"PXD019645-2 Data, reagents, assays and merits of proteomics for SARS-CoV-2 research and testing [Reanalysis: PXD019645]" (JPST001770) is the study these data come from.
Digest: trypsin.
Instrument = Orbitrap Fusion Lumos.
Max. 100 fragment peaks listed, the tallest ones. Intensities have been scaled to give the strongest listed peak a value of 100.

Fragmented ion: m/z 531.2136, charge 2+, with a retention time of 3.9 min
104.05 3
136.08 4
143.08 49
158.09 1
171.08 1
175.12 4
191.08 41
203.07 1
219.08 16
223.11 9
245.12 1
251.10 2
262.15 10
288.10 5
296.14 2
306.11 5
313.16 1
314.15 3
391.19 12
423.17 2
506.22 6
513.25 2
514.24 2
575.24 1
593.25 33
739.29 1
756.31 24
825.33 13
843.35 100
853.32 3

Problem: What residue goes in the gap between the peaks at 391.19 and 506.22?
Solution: Between the peaks lies a gap of 115.03, matching aspartate (D), for which the residue mass is 115.03.

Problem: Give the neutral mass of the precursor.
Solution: 1060.413 Da, which is the difference m/z − 1.00728 multiplied by 2.

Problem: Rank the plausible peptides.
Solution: SMSYSDESR
Match probability: 99%
Other contenders: none found

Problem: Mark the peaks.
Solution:
imm. M	104.05
imm. Y	136.08
y1-NH3	158.09
y1	175.12
a2	191.08
SD internal	203.07
b2	219.08
SY-CO internal	223.11
y2-NH3	245.12
SY internal	251.10
y2	262.15
b3-H2O	288.10
b3	306.11
y3	391.19
y4	506.22
y5-H2O	575.24
y5	593.25
y6-NH3	739.29
y6	756.31
y7-H2O	825.33
y7	843.35